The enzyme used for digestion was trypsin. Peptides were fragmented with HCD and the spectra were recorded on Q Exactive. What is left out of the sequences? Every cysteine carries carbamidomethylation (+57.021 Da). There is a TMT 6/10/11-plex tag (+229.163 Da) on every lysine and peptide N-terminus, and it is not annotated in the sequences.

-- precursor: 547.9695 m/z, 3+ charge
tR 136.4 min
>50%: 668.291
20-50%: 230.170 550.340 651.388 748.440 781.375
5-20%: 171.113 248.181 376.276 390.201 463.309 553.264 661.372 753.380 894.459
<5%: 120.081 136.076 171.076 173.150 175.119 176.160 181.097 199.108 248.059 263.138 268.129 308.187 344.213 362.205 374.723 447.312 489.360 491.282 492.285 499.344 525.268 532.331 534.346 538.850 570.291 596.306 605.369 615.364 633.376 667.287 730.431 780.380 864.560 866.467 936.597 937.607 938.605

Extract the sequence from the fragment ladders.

The precursor's neutral mass is 1640.887 Da, given m/z 547.9695 and charge 3+.

y fragments, read from the C-terminus, starting with one water and one proton (19.018):
y1 376.276: +357.258 = K(+229.16)
y2 463.309: +87.033 = S
y3 550.340: +87.031 = S
y4 651.388: +101.048 = T
y5 748.440: +97.052 = P
MH+ - last y ion: 893.45 = a gap of unknown composition

b series, reading in from the N-terminus, initial value a proton (1.007):
b1 390.201: +389.194 = C(+57.02) with the terminal +229.16
b2 553.264: +163.063 = Y
b3 668.291: +115.027 = D
b4 781.375: +113.084 = L/I
b5 894.459: +113.084 = L/I

Matched peptide: CYDLIPTSSK. Calculated mass: 1640.885 Da. The mass differences alone cannot distinguish L from I.

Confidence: 99%
Annotation: 136.076 -> Imm-Y, 171.113 -> int. PT-CO, 181.097 -> int. PT-H2O, 199.108 -> int. PT, 230.170 -> cleaved tag, 362.205 -> a1, 374.723 -> y5^2+, 376.276 -> y1, 390.201 -> b1, 463.309 -> y2, 525.268 -> a2, 532.331 -> y3-H2O, 550.340 -> y3, 553.264 -> b2, 633.376 -> y4-H2O, 651.388 -> y4, 668.291 -> b3, 730.431 -> y5-H2O, 748.440 -> y5, 753.380 -> a4, 781.375 -> b4, 866.467 -> a5, 894.459 -> b5